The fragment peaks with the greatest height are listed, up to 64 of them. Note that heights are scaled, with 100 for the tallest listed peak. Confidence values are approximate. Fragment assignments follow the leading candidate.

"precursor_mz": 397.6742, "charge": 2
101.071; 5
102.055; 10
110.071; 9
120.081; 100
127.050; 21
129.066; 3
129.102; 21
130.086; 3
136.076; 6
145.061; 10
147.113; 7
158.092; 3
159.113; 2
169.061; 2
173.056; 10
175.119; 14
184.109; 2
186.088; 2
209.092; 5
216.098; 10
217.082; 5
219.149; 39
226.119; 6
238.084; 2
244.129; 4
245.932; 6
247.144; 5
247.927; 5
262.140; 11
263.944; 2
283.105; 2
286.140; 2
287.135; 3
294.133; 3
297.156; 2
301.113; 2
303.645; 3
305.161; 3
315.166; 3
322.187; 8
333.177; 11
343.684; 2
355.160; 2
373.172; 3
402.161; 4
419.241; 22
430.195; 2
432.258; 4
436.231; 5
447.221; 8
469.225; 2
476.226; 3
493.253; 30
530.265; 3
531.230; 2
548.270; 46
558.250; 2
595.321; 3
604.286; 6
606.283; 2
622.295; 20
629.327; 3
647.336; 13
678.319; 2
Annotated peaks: 175.119 y(1) +R, 322.187 y(2) +F, 436.231 y(3) +N, 493.253 y(4) +G, 622.295 y(5) +E, 173.056 b(2) +GD, 158.092 y(1)-NH3, 305.161 y(2)-NH3, 476.226 y(4)-NH3, 604.286 y(5)-H2O, 145.061 a(2), 283.105 internal-EGN-H2O, 301.113 internal-EGN, 102.055 immonium E, 120.081 immonium F
Possible identities: {"GDEGNFR": "secure, 99%"}
Mods: none; Elemental formula: C32H47N11O13; Calculated monoisotopic mass: 793.3355 Da; Cleavages seen: 5 of 6; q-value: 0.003; Termini: one end was not made by the enzyme

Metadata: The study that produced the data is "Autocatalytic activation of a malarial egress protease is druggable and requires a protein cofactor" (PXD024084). The biological material was derived from Plasmodium falciparum 3D7. The sample: material: schizonts (in human erythrocytes); extract: anti-HA immunoprecipitate, SDS-PAGE gel band; fraction: gel band E. Proteins were proteolysed with trypsin. The measurements used Orbitrap Fusion Lumos as the mass spectrometer and HCD for fragmentation.